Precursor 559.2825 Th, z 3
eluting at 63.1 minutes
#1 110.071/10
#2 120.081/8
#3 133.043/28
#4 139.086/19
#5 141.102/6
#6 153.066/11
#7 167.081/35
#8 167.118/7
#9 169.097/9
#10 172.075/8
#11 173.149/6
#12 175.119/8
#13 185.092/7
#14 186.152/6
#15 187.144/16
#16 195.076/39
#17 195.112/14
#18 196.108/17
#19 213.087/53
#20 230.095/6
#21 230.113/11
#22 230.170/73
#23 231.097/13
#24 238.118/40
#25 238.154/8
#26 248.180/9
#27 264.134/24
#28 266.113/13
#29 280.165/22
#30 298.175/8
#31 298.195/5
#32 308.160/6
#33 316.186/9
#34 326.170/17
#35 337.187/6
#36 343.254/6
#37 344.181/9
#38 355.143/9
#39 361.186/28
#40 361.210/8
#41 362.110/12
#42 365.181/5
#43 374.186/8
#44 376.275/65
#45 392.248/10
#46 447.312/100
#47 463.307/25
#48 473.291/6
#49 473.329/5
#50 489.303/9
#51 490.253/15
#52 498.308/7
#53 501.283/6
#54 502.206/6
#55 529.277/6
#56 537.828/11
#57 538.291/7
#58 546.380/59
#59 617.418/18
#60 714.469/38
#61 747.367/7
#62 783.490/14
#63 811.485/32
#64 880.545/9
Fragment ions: Imm-C(cam) (133.04); b2-H2O (213.09); cleaved tag (230.17); b2 (231.10); a3 (316.19); b3-H2O (326.17); b3 (344.18); internal C(cam)PP (355.14); internal PPS(ph) (362.11); y1 (376.28); y6-H3PO4^2 (392.25); y2 (447.31); y8-H3PO4^2 (489.30); y9-H3PO4^2 (537.83); y8^2 (538.29); y3 (546.38); y4 (617.42); y5 (714.47); y6-H3PO4 (783.49); y7-H3PO4 (880.55)
Candidates, best first:
1. (ac)-STLC(cam)PPPS(ph)PAVAK(tmt) (99%)
Matched intensity: 50%
Cleavages seen: 8 of 12
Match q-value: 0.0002
Species: Homo sapiens
Observed mass: 1674.826 Da
Order not shown by the fragments: S1-T2, C4-P5, P6-S8

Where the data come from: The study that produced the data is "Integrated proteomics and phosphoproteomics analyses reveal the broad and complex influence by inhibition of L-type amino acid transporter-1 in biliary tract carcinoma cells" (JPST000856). The sample analysed here came from Homo sapiens. The digestion used trypsin. MS instrument: Q Exactive.